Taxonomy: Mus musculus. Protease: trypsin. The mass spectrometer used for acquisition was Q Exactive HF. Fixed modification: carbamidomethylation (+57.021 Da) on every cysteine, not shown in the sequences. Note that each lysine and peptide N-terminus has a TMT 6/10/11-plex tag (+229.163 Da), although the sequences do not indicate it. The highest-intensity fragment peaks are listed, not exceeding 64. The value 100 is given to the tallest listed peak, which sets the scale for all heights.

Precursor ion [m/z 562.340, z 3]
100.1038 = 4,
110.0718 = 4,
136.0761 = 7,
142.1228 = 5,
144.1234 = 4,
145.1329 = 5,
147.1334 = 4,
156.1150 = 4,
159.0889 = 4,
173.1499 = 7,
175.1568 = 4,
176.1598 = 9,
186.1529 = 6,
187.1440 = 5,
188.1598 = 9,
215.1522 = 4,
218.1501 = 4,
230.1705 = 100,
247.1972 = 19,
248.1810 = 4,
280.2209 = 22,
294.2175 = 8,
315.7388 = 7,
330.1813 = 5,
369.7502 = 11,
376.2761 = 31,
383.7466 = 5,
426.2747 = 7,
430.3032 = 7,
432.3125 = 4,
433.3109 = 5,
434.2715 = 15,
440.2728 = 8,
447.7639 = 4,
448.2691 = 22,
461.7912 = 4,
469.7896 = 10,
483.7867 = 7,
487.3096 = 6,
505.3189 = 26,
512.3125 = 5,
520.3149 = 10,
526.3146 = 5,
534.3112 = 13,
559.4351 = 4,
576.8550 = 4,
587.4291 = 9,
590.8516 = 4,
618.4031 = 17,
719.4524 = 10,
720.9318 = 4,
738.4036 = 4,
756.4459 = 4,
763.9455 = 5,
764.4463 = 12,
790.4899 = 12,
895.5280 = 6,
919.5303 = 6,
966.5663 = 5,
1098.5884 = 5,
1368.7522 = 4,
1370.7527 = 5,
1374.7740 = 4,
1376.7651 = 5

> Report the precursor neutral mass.
By the relation M = (m/z − 1.00728) × 3, M is 1683.998 Da.

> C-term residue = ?
Lysine (K).

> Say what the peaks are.
376.2761: y1+ +K; 505.3189: y2+ +E; 618.4031: y3+ +I; 447.7639: y5++ +FE; 1098.5884: y7+ +M[Oxidation]G; 587.4291: b1+ +K; 294.2175: b1++; 469.7896: b4++ +M[Oxidation]GF; 534.3112: b5++ +E; 590.8516: b6++ +I; 487.3096: y2-H2O+; 559.4351: a1+; 230.1705: whole tag

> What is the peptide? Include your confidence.
KM[Oxidation]GFEIEK
Probability correct: 99%
Could also be: none found